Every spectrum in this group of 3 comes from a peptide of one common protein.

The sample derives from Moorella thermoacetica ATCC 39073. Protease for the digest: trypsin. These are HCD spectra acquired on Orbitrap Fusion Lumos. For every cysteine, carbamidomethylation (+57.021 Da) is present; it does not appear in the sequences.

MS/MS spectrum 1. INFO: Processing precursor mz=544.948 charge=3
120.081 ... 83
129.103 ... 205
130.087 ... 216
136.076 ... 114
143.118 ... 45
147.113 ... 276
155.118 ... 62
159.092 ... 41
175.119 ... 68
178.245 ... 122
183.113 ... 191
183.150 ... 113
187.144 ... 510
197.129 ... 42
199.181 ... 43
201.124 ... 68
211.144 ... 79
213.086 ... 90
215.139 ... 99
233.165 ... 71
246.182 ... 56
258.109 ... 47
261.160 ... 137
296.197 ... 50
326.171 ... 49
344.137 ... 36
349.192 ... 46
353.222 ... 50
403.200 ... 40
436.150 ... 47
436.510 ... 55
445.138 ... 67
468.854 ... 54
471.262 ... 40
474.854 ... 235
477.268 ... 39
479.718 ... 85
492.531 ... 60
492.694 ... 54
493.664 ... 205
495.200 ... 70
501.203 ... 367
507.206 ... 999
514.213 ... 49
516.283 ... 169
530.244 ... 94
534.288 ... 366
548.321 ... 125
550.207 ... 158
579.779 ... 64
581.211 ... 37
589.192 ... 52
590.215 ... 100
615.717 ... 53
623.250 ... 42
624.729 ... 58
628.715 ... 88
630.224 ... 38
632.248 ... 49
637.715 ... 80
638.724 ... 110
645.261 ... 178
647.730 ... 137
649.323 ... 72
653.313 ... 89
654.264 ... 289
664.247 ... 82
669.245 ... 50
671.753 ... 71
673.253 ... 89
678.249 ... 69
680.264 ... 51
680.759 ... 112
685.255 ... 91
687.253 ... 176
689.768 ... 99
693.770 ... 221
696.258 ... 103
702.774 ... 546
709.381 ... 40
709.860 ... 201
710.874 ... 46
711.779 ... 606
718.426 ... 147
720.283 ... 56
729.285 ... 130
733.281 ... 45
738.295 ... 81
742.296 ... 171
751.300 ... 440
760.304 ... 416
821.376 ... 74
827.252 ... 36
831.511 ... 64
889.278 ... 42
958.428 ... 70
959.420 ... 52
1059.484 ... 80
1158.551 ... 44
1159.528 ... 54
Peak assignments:
147.113,y1
821.376,y7
958.428,y8
479.718,y8 2+
1059.484,y9
530.244,y9 2+
1158.551,y10
579.779,y10 2+
653.313,y11 2+
709.860,y12 2+
215.139,b2
129.103,y1-H2O
130.087,y1-NH3
197.129,b2-H2O
187.144,a2
120.081,immonium F
Proposed sequence: TILFVTHDMDEALK
Confidence: 99%
Other contenders: n/a

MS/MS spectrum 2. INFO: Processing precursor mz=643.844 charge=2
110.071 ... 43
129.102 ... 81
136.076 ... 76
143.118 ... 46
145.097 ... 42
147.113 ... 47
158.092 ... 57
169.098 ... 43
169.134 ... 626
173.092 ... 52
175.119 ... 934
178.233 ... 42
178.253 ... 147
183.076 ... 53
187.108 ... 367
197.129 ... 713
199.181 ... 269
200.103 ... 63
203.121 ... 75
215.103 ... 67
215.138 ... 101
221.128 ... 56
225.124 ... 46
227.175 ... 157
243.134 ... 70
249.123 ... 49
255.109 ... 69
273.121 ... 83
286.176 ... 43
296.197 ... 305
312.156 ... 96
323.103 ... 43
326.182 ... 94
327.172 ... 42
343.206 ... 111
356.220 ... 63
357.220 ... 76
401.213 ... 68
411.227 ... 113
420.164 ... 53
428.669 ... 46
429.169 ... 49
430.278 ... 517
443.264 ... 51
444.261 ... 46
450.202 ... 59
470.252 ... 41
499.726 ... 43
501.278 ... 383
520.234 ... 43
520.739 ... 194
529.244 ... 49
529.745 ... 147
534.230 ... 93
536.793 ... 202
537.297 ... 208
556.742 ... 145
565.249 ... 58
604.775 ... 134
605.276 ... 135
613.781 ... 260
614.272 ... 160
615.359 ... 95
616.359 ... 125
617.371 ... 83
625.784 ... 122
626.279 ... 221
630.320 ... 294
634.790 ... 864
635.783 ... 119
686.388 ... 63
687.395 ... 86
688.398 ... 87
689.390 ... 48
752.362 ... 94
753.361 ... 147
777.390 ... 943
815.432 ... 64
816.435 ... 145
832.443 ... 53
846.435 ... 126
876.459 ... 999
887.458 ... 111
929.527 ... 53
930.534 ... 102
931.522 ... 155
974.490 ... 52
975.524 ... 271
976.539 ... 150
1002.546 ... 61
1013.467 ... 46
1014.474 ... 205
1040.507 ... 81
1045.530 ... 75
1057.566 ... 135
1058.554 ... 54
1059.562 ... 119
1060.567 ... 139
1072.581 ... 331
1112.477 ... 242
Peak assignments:
175.119,y1
343.206,y3
444.261,y4
501.278,y5
630.320,y6
777.390,y7
876.459,y8
975.524,y9
1072.581,y10
536.793,y10 2+
215.103,b2
312.156,b3
411.227,b4
158.092,y1-NH3
326.182,y3-NH3
187.108,a2
296.197,int(VPV)
443.264,int(PVVF)
537.297,y10 2+ M+1
Proposed sequence: DVPVVFEGTPAR
Confidence: 99%
Other contenders: n/a

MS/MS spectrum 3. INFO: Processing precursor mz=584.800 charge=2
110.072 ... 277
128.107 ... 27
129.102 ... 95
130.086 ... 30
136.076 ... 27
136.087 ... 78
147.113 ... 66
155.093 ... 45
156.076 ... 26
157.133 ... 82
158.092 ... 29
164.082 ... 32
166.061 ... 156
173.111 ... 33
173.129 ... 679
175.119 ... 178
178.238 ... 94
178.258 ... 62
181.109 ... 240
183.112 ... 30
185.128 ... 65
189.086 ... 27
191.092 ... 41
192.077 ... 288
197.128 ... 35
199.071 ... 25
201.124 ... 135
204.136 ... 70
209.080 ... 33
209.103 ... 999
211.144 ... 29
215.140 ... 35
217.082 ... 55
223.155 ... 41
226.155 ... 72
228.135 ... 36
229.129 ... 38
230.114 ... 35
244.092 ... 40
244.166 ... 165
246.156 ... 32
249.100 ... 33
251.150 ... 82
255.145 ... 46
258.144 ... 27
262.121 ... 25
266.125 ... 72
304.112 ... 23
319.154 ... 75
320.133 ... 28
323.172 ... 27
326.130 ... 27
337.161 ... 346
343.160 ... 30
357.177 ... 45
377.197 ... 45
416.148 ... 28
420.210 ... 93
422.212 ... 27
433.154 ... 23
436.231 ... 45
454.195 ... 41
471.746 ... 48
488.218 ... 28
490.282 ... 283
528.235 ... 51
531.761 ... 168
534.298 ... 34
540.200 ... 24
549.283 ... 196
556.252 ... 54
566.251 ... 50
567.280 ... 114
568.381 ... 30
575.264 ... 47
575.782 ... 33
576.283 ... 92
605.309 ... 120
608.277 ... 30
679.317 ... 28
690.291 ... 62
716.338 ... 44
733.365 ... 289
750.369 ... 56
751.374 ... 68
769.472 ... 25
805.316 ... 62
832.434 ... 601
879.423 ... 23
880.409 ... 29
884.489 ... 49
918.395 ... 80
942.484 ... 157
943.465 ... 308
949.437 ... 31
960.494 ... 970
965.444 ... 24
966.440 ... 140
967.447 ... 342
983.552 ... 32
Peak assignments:
175.119,y1
246.156,y2
377.197,y3
490.282,y4
605.309,y5
733.365,y6
832.434,y7
960.494,y8
549.283,y9 2+
209.103,b2
337.161,b3
436.231,b4
679.317,b6
158.092,y1-NH3
229.129,y2-NH3
716.338,y6-NH3
942.484,y8-H2O
943.465,y8-NH3
471.746,y8-H2O 2+
191.092,b2-H2O
319.154,b3-H2O
320.133,b3-NH3
181.109,a2
576.283,prec-NH3 2+
228.135,int(QV)
244.092,int(QD)
266.125,int(HQ)
343.160,int(VQD)
357.177,int(QDL)
488.218,int(QDLM)
110.072,immonium H
Proposed sequence: AHQVQDLMAR
Confidence: 99%
Other contenders: n/a

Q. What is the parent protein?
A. Quaternary amine transport ATP-binding protein (Moth_1688, Q2RHU9).

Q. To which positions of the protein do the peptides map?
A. TILFVTHDMDEALK (189-202), AHQVQDLMAR (308-317), DVPVVFEGTPAR (318-329).

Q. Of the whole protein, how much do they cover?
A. 10% (36 of 376 residues).